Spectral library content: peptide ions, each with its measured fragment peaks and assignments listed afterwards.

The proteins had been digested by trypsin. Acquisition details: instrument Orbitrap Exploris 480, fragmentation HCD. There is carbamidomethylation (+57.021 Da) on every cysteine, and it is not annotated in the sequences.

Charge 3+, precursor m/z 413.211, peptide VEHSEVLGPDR
110.071 (20%) H immonium
120.081 (9%)
127.087 (6%)
129.102 (12%)
130.086 (4%)
136.076 (8%)
141.066 (4%)
143.118 (18%) int LG-CO
147.113 (5%)
171.113 (9%) int LG
175.119 (26%) y1
185.092 (4%)
185.164 (8%)
194.102 (14%) y3++
204.134 (7%)
222.613 (8%) y4++
233.165 (4%)
247.107 (5%)
290.143 (7%) y2
327.165 (6%)
366.176 (8%) b3
387.198 (30%) y3
404.228 (5%)
427.194 (5%) y4-NH3
444.219 (100%) y4
446.718 (8%)
453.211 (6%) b4
480.750 (4%)
500.253 (6%)
503.762 (5%)
557.302 (26%) y5
564.241 (15%) b5-H2O
582.251 (36%) b5
653.326 (6%) a6
663.306 (7%) b6-H2O
672.344 (5%)
681.318 (39%) b6
713.383 (7%)
738.342 (4%)
857.415 (6%)
Posterior probability: 0.99